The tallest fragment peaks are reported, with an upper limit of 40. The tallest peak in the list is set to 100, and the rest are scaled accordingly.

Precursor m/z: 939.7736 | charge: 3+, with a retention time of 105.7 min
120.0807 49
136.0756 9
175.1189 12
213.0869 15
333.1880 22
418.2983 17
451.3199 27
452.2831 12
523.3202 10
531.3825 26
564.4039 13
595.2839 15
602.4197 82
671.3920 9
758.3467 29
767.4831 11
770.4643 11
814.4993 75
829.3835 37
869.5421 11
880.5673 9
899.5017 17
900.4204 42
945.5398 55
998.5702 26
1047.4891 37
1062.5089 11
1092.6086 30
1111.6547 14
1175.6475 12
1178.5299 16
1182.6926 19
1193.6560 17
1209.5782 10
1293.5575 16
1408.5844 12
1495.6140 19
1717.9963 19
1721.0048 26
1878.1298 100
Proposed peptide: (tmtpro)-LLAPDMFTESDDMFAAYFDSAR (confidence 0.99)
Chemical formula: C120[13C]7H186N26[15N]2O40S2; Intensity explained: 65%; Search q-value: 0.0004
What each peak is: 175.1189 y1, 333.1880 y3, 595.2839 y5, 758.3467 y6, 829.3835 y7, 900.4204 y8, 1047.4891 y9, 1178.5299 y10, 1293.5575 y11, 1408.5844 y12, 1495.6140 y13, 418.2983 b1, 531.3825 b2, 602.4197 b3, 814.4993 b5, 945.5398 b6, 1092.6086 b7, 1193.6560 b8, 1175.6475 b8-H2O, 213.0869 internal PD, 120.0807 imm(F), 136.0756 imm(Y)

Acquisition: The biological material was derived from Rattus norvegicus. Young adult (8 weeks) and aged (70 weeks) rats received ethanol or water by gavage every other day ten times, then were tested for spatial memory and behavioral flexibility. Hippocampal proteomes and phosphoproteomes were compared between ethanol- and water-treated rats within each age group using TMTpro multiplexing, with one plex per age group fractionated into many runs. Experimental condition: material: hippocampus; time: aged (70 weeks old at start); tmt mix: ethanol gavage and water gavage rats; fraction: 2. Protease: trypsin. MS used: Q Exactive HF.